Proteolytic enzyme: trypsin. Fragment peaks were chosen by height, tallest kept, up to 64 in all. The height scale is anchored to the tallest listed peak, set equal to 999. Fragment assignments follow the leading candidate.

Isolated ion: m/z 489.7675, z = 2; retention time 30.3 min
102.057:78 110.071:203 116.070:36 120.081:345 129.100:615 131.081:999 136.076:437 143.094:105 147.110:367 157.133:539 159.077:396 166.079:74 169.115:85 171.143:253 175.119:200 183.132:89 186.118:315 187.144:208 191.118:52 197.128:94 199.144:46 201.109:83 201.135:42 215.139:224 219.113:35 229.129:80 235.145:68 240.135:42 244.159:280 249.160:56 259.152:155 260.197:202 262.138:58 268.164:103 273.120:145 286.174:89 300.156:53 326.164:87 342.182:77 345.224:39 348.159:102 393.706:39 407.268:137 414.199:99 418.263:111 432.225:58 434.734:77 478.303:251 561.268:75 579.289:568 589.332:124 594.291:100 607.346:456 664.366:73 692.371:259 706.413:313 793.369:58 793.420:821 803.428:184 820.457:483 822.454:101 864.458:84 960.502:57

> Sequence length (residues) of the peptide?
A total of 9 residues.

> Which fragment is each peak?
- 131.081: a(2)
- 820.457: y(7)
- 607.346: y(5)
- 159.077: b(2)
- 120.081: imm. F
- 706.413: y(6)
- 478.303: y(4)
- 260.197: y(2)
- 803.428: y(7)-17
- 273.120: b(3)
- 407.268: y(3)
- 589.332: y(5)-18
- 348.159: internal EAF
- 414.199: internal ANVE
- 102.057: imm. E
- 300.156: internal VEA

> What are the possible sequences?
SANVEAFLK
Conf.: 99%
Lower-ranked matches: none found
Likely interfering peptide: AITIFQER, charge 2, m/z 489.27; its peaks: y(1) 175.119, b(3) 286.174, y(4) 579.289, y(5) 692.371, y(6) 793.420